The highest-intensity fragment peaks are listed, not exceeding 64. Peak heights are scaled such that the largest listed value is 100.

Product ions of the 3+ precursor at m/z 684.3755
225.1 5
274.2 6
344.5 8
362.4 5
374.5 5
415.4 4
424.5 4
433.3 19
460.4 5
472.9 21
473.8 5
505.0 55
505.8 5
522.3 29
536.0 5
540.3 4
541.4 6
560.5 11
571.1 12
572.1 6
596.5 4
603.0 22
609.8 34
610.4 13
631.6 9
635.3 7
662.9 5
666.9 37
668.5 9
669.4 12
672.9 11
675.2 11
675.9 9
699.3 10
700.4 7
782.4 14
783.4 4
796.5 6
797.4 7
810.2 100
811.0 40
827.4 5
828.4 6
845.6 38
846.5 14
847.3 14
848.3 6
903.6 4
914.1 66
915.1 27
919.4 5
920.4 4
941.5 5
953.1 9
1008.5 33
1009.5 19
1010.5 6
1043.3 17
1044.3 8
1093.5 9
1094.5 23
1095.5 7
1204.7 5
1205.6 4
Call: SHHAPC[Methylthio]PAPVPEIKPVVVK (good, 90%)
Calculated monoisotopic mass: 2050.0856 Da
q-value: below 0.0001
Source protein: Cuticular protein (BEMITA_LOCUS8141, A0A9P0F2L7)
Residues: 294-312
Protein's organism: Bemisia tabaci
Measured neutral mass: 2050.105 Da
Stretches of unproven order: S1-H2, P5-A8, P15-V17
Ions assigned:
  810.2 y15^2
  914.1 y17^2
  505.0 y9^2
  845.6 y16^2
  609.8 y17^3
  1008.5 y9
  522.3 b10^2
  603.0 y11^2
  472.9 b9^2
  433.3 b4
  1009.5 y9 M+1
  1043.3 b10
  782.4 y7
  571.1 b11^2
  669.4 y6
  953.1 b18^2
  1044.3 b10 M+1
  635.3 b12^2
  541.4 y5
  225.1 b2
  1204.7 y11
  783.4 y7 M+1
  903.6 b17^2
  1205.6 y11 M+1

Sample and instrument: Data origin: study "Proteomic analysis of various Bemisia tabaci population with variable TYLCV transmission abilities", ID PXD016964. The origin of the sample is Bemisia tabaci. The digestion used trypsin. MS used: LTQ Orbitrap Velos. The fragment scans are low resolution (about ±0.5 m/z).